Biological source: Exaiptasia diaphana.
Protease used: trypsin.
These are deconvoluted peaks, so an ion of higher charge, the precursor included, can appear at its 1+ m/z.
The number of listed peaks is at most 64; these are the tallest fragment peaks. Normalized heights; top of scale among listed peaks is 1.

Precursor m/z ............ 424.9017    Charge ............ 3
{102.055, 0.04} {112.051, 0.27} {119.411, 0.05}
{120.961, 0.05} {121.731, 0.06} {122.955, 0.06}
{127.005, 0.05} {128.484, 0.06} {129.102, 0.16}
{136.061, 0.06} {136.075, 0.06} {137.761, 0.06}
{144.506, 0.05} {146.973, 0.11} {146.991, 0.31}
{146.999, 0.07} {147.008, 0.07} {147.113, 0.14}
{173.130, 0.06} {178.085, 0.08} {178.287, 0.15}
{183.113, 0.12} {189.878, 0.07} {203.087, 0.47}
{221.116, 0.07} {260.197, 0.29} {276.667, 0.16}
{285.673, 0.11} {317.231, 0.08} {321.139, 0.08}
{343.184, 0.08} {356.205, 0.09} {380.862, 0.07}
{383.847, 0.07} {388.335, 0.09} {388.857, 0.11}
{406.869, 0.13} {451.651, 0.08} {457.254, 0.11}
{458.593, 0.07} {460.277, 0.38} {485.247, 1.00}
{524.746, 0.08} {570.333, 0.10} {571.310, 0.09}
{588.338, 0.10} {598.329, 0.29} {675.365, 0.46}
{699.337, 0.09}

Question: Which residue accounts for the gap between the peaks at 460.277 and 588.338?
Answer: The gap is 128.061, which matches glutamine (Q), residue mass 128.059.

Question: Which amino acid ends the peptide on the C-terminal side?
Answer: Lysine, i.e. K.

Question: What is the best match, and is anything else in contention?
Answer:
  ARQELSQAELK (confidence 0.99)

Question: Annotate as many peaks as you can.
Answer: immonium E = 102.06; y_1-H2O = 129.10; y_1 = 147.11; y_2 = 260.20; b_6^2 = 343.18; b_3 = 356.21; a_4 = 457.25; y_4 = 460.28; b_4 = 485.25; y_5-H2O = 570.33; y_5-NH3 = 571.31; y_5 = 588.34; b_5 = 598.33; y_6 = 675.37

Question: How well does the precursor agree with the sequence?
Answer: Theory gives m/z 424.9017; the error is then -0.1 ppm.

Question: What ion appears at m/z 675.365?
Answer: Identity of m/z 675.365: y_6 - the last 6 residues (SQAELK), charge 1+.

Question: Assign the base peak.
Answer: The identity of the m/z 485.247 peak is b_4: the first 4 residues (ARQE), charge 1+.